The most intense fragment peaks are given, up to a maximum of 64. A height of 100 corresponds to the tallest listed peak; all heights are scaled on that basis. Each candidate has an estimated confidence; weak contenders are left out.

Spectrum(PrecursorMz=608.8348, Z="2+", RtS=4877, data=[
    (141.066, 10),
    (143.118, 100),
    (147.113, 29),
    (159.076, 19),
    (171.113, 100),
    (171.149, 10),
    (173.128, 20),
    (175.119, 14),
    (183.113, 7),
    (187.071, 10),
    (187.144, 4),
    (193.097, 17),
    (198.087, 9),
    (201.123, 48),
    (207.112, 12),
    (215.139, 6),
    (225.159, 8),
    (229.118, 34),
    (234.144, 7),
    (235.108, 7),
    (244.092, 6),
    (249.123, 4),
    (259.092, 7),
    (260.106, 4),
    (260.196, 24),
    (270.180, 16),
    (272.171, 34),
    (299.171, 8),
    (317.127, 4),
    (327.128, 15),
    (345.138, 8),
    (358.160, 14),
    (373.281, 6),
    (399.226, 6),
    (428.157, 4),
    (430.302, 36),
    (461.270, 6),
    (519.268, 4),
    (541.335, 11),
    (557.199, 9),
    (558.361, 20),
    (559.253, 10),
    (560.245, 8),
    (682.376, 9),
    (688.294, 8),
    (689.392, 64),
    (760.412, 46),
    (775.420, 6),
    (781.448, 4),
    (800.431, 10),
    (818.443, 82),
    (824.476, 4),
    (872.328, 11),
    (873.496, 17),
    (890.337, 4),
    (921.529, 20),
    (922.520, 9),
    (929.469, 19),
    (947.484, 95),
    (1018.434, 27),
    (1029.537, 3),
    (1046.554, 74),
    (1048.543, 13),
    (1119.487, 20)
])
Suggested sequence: AVVEEMQGLLK
Conf.: secure
Competing matches: none in contention
Mods: none
Matched intensity: 58%
Protein match: Transducin beta-like protein 2 (Tbl2, A6J0E6)
Residues: 402-412
Organism: Rattus norvegicus
Residues whose order the peaks leave open: A1-V2, E5-M6
Peak labels: 147.113 y1 | 260.196 y2 | 373.281 y3 | 430.302 y4 | 558.361 y5 | 818.443 y7 | 947.484 y8 | 1046.554 y9 | 171.113 b2 | 270.180 b3 | 399.226 b4 | 541.335 y5-NH3 | 800.431 y7-H2O | 929.469 y8-H2O | 143.118 a2 | 201.123 internal VE-CO | 229.118 internal VE | 259.092 internal EE | 260.106 internal MQ | 299.171 internal QGL | 317.127 internal MQG | 358.160 internal VEE

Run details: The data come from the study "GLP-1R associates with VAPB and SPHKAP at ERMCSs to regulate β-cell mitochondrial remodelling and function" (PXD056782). The sample comes from Rattus norvegicus. Sample conditions: material: beta cell line (insulinoma cells); extract: anti-FLAG co-immunoprecipitate, on-bead tryptic digest. The digestion used trypsin. Peptides were fragmented with HCD and the spectra were recorded on Q Exactive.